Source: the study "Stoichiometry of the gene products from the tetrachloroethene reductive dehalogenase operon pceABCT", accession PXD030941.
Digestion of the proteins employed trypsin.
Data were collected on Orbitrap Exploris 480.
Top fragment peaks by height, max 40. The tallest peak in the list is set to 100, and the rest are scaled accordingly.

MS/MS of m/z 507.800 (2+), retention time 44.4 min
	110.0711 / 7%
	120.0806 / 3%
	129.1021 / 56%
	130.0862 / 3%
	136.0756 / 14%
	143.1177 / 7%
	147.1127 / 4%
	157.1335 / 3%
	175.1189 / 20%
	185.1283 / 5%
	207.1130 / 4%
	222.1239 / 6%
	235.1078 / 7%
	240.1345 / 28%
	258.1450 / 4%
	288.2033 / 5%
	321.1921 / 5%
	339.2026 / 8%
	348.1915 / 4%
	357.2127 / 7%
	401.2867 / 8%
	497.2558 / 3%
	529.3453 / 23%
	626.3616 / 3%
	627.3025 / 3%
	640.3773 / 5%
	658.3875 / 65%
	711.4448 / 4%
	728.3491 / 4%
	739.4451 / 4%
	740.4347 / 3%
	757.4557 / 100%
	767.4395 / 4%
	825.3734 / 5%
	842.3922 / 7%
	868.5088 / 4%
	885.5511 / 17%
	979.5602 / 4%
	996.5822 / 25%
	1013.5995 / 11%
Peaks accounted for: 175.1189 is y1 +R; 288.2033 is y2 +I; 401.2867 is y3 +L; 529.3453 is y4 +Q; 658.3875 is y5 +E; 757.4557 is y6 +V; 885.5511 is y7 +K; 258.1450 is b2 +EK; 357.2127 is b3 +V; 640.3773 is y5-H2O; 739.4451 is y6-H2O; 740.4347 is y6-NH3; 240.1345 is b2-H2O; 339.2026 is b3-H2O
Putative IDs:
* EKVEQLIR, firm
Modified residues: none | Intensity explained: 59% | Bond coverage: 7 of 7 | Neutral mass: 1013.585 Da | Residues the ladder does not order: none